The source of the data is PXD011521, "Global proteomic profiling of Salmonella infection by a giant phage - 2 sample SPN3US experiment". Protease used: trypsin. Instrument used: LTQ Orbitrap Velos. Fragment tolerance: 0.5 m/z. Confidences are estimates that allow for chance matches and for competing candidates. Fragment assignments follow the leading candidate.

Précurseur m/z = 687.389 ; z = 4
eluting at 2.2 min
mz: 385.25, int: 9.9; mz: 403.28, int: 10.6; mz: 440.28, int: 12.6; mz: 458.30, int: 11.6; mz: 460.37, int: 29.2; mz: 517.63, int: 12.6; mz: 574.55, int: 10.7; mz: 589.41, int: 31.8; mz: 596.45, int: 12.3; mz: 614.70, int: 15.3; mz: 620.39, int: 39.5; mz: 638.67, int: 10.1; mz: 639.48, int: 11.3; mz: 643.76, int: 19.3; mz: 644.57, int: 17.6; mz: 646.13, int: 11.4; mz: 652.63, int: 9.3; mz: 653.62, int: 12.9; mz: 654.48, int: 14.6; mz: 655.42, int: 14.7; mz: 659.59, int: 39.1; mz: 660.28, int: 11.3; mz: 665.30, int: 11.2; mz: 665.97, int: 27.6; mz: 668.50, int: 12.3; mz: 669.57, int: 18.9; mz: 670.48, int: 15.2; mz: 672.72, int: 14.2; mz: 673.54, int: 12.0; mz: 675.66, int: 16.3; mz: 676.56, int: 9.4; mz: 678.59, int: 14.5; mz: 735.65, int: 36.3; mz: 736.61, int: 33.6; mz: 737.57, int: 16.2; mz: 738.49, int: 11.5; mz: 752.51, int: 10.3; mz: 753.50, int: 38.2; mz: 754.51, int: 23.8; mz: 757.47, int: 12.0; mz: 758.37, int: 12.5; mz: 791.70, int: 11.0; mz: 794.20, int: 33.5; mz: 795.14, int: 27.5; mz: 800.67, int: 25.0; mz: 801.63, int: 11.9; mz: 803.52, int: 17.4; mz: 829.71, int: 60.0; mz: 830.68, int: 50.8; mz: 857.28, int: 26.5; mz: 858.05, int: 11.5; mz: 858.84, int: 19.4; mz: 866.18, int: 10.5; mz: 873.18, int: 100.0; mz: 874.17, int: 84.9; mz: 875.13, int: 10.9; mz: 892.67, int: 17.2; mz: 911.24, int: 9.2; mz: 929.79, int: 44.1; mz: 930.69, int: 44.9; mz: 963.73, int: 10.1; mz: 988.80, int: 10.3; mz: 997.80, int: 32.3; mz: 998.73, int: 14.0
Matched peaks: 460.37 [y3], 589.41 [y4], 803.52 [y6], 800.67 [y13++], 857.28 [y14++], 892.67 [y15++], 997.80 [y17++], 458.30 [b5], 654.48 [b7], 753.50 [b8], 574.55 [b12++], 440.28 [b5-H2O], 963.73 [b10 or b19-H2O++], 754.51 [b8 M+1]
First choice: SLGSLPVVPLALENPIELTLTEWVR, probability 90%
Mods: none
Formula: C127H208N30O37
Matched intensity: 22%
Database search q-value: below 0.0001